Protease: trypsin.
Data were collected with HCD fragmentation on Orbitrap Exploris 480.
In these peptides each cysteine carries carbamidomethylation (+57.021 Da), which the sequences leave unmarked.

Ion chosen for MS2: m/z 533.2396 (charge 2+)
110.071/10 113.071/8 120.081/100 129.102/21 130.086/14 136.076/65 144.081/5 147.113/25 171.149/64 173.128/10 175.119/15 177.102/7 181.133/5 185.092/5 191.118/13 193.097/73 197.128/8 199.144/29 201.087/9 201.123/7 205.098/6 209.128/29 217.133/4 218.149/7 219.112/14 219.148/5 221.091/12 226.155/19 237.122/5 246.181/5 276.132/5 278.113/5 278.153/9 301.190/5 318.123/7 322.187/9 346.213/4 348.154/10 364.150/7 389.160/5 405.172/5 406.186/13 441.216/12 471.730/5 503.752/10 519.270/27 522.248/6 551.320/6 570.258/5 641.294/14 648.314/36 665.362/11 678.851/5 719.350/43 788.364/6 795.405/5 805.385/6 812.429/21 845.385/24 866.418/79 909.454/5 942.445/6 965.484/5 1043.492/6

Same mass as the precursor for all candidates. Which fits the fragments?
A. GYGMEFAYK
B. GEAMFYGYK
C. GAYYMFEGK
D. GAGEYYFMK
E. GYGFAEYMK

E. Matched b and y ions stand at 5 for A, 1 for B, 1 for C, 2 for D and 9 for E.

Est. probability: 0.99
Peak identities:
147.113: y1
278.153: y2
441.216: y3
570.258: y4
641.294: y5
788.364: y6
845.385: y7
221.091: b2
278.113: b3
129.102: y1-H2O
130.086: y1-NH3
193.097: a2
276.132: internal-GFA
348.154: internal-FAE
364.150: internal-AEY
120.081: imm(F)
136.076: imm(Y)
Further peaks fit a co-eluting peptide: VVFAELACR [z=2] - y1 175.119, b2 199.144, b3 346.213, y3 406.186, y4 519.270, y5 648.314, y6 719.350, y7 866.418, y8 965.484